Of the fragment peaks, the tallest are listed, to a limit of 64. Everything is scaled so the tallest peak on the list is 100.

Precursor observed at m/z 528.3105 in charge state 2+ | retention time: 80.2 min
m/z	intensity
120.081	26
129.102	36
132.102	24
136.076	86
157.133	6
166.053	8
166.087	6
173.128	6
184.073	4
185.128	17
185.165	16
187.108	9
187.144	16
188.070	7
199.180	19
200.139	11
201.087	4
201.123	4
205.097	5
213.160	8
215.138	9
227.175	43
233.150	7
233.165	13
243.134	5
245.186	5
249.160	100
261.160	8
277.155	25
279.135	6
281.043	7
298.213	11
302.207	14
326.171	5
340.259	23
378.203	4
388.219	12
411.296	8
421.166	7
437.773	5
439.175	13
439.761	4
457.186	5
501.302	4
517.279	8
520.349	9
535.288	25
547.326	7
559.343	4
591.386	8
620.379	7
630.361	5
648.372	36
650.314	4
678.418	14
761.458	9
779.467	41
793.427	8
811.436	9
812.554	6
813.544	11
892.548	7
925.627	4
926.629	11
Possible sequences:
  YLTSAKFLL [99%]
Monoisotopic mass: 1054.6063 Da | Explained intensity: 55% | Bonds covered: 7 of 8 | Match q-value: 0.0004 | Protein match: Ferroportin (SLC40A1, Q9NP59) | Organism: Homo sapiens | Observed mass: 1054.606 Da
Ion assignments:
- 132.102: y1
- 245.186: y2
- 520.349: y4
- 591.386: y5
- 678.418: y6
- 779.467: y7
- 892.548: y8
- 277.155: b2
- 378.203: b3
- 811.436: b7
- 227.175: y2-H2O
- 761.458: y7-H2O
- 437.773: y8-H2O^2+
- 793.427: b7-H2O
- 249.160: a2
- 187.144: int LT-CO
- 200.139: int AK
- 215.138: int LT
- 233.165: int FL-CO
- 261.160: int FL
- 388.219: int TSAK
- 120.081: imm(F)
- 136.076: imm(Y)

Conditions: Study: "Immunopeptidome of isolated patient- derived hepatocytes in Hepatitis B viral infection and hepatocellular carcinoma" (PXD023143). The sample derives from Homo sapiens. Experimental condition: extract: HLA-I bound peptides (immunoprecipitation). Which protease was used? None; the peptides were measured undigested. Instrument: Orbitrap Fusion Lumos; fragmentation: HCD.